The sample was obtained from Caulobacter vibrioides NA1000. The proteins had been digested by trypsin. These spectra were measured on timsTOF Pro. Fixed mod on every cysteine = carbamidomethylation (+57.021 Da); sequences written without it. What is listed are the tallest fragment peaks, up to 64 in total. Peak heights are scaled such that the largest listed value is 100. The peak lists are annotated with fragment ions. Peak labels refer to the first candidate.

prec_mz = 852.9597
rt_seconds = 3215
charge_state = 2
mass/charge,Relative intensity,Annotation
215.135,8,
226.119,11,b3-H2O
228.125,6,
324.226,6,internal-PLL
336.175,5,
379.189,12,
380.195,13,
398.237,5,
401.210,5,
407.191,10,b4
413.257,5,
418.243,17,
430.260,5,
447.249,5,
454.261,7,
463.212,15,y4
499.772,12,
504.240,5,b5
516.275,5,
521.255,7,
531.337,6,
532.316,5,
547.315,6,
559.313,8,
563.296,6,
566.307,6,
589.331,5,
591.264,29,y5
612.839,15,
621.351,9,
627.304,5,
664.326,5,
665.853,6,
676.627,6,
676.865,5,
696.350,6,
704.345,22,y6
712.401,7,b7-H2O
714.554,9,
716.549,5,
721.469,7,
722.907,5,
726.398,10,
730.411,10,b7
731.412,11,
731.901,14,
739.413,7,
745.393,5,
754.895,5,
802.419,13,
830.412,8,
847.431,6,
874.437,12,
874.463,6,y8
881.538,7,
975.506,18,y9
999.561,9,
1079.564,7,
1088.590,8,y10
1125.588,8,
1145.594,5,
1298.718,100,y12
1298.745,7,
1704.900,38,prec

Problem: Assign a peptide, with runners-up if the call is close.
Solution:
1) ATAYPLLTAVIQAGCR (prob. 99%)

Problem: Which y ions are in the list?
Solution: y4, y5, y6, y8, y9, y10 and y12.

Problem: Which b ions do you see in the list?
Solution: b4, b5 and b7.